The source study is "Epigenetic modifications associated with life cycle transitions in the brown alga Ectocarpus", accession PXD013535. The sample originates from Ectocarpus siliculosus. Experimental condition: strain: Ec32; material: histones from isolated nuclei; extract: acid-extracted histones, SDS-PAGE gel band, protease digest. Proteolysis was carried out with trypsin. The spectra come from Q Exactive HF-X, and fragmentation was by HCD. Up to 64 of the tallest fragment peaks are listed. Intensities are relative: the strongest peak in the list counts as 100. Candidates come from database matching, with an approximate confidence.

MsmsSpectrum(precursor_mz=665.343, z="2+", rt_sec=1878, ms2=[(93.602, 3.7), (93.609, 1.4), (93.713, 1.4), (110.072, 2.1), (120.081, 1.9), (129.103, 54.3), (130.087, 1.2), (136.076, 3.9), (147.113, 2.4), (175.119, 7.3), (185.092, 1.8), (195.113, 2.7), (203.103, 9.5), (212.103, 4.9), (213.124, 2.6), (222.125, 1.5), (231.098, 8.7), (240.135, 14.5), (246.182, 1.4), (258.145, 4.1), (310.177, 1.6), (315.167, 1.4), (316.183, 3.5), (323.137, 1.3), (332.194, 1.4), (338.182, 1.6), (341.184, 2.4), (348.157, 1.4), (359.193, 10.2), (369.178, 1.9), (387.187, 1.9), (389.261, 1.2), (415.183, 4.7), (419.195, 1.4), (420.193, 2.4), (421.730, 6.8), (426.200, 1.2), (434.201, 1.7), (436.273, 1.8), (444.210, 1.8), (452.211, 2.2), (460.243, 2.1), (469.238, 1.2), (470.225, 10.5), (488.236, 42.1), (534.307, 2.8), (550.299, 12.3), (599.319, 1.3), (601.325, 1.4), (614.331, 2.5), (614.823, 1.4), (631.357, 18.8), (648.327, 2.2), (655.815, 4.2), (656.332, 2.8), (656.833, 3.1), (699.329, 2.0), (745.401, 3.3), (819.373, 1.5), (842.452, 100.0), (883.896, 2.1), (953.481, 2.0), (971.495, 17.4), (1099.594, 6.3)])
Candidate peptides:
- TEKEPNPPVYR [99%]
Intensity explained: 73%
Bonds covered: 9 of 10
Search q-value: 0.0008
Organism: Ectocarpus siliculosus
Peptide ends: one end was not made by the enzyme
What each peak is: 842.452: y7+ | 488.236: b4+ | 631.357: y5+ | 971.495: y8+ | 240.135: int(EK-H2O) | 550.299: y9++ | 470.225: b4-H2O+ | 359.193: b3+ | 203.103: a2+ | 231.098: b2+ | 175.119: y1+ | 421.730: y7++ | 1099.594: y9+ | 212.103: int(PN) | 258.145: int(EK) | 136.076: imm. Y | 316.183: y5++ | 745.401: y6+ | 656.833: p-NH3++ | 534.307: y4+ | 656.332: p-H2O++ | 195.113: int(PP) | 614.331: y5-NH3+ | 341.184: b3-H2O+ | 460.243: a4+ | 953.481: y8-H2O+ | 699.329: b6+ | 387.187: int(EKE) | 369.178: int(EKE-H2O) | 338.182: y2+ | 614.823: y10++ | 469.238: int(KEPN)